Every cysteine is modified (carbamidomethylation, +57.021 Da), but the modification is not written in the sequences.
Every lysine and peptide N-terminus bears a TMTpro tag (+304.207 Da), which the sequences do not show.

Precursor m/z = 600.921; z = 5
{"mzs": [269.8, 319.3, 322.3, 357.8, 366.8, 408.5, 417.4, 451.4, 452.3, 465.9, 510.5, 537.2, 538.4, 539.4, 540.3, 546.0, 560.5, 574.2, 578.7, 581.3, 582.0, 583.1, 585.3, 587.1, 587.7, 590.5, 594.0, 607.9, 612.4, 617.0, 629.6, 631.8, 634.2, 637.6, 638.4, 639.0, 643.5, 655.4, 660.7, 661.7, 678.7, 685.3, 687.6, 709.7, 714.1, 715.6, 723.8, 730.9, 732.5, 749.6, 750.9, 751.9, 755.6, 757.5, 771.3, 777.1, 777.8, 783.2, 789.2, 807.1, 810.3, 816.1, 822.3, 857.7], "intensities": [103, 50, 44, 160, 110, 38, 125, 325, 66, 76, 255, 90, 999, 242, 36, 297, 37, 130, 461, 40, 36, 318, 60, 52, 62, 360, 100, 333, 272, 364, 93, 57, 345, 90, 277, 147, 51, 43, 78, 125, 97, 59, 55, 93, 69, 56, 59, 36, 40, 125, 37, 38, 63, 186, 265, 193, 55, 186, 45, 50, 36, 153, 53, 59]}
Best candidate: IAATATDAAGLEAHENSSFTTVSK
Certainty: 90%
Chemical formula: C117[13C]14H212N30[15N]4O45; Theoretical neutral mass: 2999.5697 Da; Explained intensity: 26%; Bonds covered: 6 of 23; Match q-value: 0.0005; Protein: L,D-TPase catalytic domain-containing protein (DEJ46_14415, A0A5P2ATG8); Protein positions: 129-152; Taxon: Streptomyces venezuelae; Precursor neutral mass: 2999.569 Da
Explained peaks: {"269.8": "y(2)++", "451.4": "y(1)", "452.3": "y(1) isotope", "538.4": "y(2)", "539.4": "y(2) isotope", "560.5": "b(3)", "637.6": "y(3)", "643.5": "b(4)-H2O", "661.7": "b(4) or y(16)+++", "732.5": "b(5)", "771.3": "y(11)++"}

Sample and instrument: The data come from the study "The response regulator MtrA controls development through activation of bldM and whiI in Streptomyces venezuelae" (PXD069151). The sample is from Streptomyces venezuelae. Sample details: strain: NRRL B-65442; material: mycelium from agar colonies; time: 5 days; mixed channels: wild type and mtrA deletion, each on MYM agar and R2YE agar; genome: NZ_CP018074.1. Peptides were generated by digestion with trypsin. Spectra were recorded on Orbitrap Eclipse using CID fragmentation. Expect fragment mass errors of up to 0.5 m/z.